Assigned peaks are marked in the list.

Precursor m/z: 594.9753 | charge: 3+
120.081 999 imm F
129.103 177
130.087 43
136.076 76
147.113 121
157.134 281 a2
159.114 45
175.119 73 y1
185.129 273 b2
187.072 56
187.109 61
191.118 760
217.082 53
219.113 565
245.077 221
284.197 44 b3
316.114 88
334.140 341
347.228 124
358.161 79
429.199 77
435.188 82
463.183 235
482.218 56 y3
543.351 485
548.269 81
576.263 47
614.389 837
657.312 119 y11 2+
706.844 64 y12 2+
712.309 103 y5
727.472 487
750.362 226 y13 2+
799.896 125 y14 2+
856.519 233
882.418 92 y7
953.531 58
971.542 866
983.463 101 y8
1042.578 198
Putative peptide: ALVSVSDKTGITEFC[+57.0215]R
How sure: 0.99
Modifications: carbamidomethylation on C15
Elemental formula: C76H127N21O26S
Theoretical neutral mass: 1781.8982 Da
Backbone bonds with an ion: 9 of 15
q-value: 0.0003
From protein: Bifunctional purine biosynthesis protein PurH (purH, A0ABT6TPG8)
Position in protein: 6-21
Precursor neutral mass: 1781.904 Da
Stretches of unproven order: A1-L2, S6-K8, G10-I11, T12-E13, F14-C15

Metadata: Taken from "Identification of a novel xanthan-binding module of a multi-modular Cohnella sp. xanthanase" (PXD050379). Sample from Cohnella sp. A xanthan-degrading Cohnella sp. isolate from spoiled food thickener was grown on LB, glucose mineral medium or xanthan mineral medium. Culture supernatant secretomes (three biological replicates per medium) were compared by label-free proteomics to find xanthan-induced enzymes, leading to the xanthanase CspXan9 and its novel CBM66 xanthan-binding module. Sample details: strain: 56 VKM B-36720; genome: JAZDQE000000000; material: culture supernatant (secretome); extract: in-gel tryptic digest. The sample was digested using trypsin. The instrument was Q Exactive HF, and the fragmentation method was HCD.